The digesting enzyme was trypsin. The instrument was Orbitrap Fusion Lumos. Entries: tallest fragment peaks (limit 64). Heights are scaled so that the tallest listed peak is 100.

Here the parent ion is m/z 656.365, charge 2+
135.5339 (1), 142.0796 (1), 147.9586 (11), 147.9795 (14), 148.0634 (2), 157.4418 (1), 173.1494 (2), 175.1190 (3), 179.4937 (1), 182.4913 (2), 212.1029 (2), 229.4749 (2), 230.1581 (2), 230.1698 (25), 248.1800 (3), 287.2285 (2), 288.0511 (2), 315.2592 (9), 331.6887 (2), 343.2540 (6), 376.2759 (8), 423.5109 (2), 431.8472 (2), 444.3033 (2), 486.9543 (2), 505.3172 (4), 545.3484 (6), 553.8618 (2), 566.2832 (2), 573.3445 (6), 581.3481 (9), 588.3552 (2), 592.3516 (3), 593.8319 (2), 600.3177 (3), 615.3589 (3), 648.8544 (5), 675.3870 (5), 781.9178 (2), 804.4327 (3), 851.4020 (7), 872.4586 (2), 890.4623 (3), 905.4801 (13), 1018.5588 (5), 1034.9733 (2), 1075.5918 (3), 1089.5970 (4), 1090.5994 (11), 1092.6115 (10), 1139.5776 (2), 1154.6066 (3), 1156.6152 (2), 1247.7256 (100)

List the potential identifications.
* (+229.16)-ITEM(+15.99)SEK(+229.16) 0.98

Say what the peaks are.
{"230.1698": "intact tag", "315.2592": "a1", "343.2540": "b1", "376.2759": "y1", "444.3033": "b2", "505.3172": "y2", "545.3484": "a3", "573.3445": "b3", "592.3516": "y3", "675.3870": "y4-CH4SO", "804.4327": "y5-CH4SO", "851.4020": "y5-NH3", "872.4586": "b6-CH4SO", "905.4801": "y6-CH4SO"}

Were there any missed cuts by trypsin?
No missed sites.

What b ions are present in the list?
b1, b2 and b3.

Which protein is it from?
Keratin 80 (KRT80, A0A8P0N9P4), residues 533 to 539; the same sequence is also encoded elsewhere (other genes: 1).

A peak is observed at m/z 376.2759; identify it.
The annotation at m/z 376.2759 is y1, which stands for the last residue (K), charge 1+.